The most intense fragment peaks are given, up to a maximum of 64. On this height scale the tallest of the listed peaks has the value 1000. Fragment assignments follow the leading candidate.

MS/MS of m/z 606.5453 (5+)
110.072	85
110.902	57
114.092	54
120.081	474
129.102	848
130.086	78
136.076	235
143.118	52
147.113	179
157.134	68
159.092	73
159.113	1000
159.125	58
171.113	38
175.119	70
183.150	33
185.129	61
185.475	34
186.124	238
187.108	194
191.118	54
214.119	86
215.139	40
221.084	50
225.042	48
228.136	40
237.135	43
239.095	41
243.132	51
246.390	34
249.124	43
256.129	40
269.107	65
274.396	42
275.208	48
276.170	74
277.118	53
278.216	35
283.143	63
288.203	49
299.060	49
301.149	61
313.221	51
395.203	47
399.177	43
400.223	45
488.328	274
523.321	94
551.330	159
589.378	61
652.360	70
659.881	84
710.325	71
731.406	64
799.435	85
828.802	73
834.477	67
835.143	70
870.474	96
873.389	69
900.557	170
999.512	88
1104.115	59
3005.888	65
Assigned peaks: y1 = 147.11 | y2 = 275.21 | y4 = 523.32 | y5 = 652.36 | y6 = 799.44 | y7 = 870.47 | y8 = 999.51 | y18^3 = 731.41 | y21^3 = 834.48 | b2 = 187.11 | b3 = 301.15 | b4 = 400.22 | y1-H2O = 129.10 | y1-NH3 = 130.09 | b3-H2O = 283.14 | a2 = 159.11 | internal AL-CO = 157.13 | internal AL = 185.13 | internal VN-CO = 186.12 | internal VN = 214.12 | internal LE-CO = 215.14 | internal LE = 243.13 | internal TF = 249.12 | internal FK = 276.17 | internal FE = 277.12 | imm(H) = 110.07 | imm(F) = 120.08
Candidate sequences: {"SVNVKPLVTHRFPLEKALEAFETFKK": "strong, 90%"}
Mods: none; Precursor error: -0.3 ppm; Bond coverage: 12 of 25; Taxon: Homo sapiens; Order taken from the database: S1-V2, P6-V8, T9-L18, T23-F24

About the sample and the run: The sample was prepared from Homo sapiens. Proteins were cut into peptides with trypsin. Fragmentation: HCD.